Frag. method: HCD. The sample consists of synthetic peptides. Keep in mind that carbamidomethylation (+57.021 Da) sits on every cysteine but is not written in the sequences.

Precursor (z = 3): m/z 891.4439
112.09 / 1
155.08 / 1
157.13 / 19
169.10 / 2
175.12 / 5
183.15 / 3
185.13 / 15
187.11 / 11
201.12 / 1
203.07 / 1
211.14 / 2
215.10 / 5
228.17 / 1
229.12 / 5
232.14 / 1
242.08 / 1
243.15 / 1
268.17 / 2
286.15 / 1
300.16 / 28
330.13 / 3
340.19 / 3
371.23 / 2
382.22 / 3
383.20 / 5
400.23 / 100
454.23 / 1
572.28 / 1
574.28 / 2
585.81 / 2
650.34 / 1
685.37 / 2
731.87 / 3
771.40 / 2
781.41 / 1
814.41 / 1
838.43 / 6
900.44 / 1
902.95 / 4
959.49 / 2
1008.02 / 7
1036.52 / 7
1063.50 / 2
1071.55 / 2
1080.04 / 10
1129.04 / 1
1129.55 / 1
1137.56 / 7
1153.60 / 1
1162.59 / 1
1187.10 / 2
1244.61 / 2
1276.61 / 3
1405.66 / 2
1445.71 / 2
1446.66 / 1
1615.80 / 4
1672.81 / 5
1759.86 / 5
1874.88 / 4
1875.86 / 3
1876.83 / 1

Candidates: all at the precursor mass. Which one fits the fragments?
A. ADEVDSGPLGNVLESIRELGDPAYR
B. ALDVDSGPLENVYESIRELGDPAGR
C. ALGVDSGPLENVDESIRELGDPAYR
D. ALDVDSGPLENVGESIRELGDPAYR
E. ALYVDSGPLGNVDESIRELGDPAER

Option B. Matched b and y fragment ions: 2 for A, 21 for B, 3 for C, 14 for D and 3 for E.

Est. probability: 0.99
What each peak is: 112.09 -> R-NH3 immonium; 155.08 -> int. GP; 157.13 -> a(2); 169.10 -> int. PA; 175.12 -> y(1); 183.15 -> int. PL-CO; 185.13 -> b(2); 187.11 -> int. DV-CO; 201.12 -> int. SI; 203.07 -> int. DS; 211.14 -> int. PL; 215.10 -> int. DV; 229.12 -> int. LD; 232.14 -> y(2); 268.17 -> int. GPL; 286.15 -> y(3)-NH3; 300.16 -> b(3); 330.13 -> int. DVD; 382.22 -> y(4)-H2O; 383.20 -> y(4)-NH3; 400.23 -> y(4); 454.23 -> int. PLEN; 572.28 -> y(6); 585.81 -> y(11)++; 650.34 -> y(12)++; 685.37 -> y(7); 731.87 -> y(13)++; 781.41 -> y(14)++; 814.41 -> y(8); 838.43 -> y(15)++; 902.95 -> y(16)++; 959.49 -> y(17)++; 1008.02 -> y(18)++; 1036.52 -> y(19)++; 1080.04 -> y(20)++; 1129.04 -> y(21)-NH3++; 1137.56 -> y(21)++; 1153.60 -> y(11)-NH3; 1187.10 -> y(22)++; 1244.61 -> y(23)++; 1445.71 -> y(13)-NH3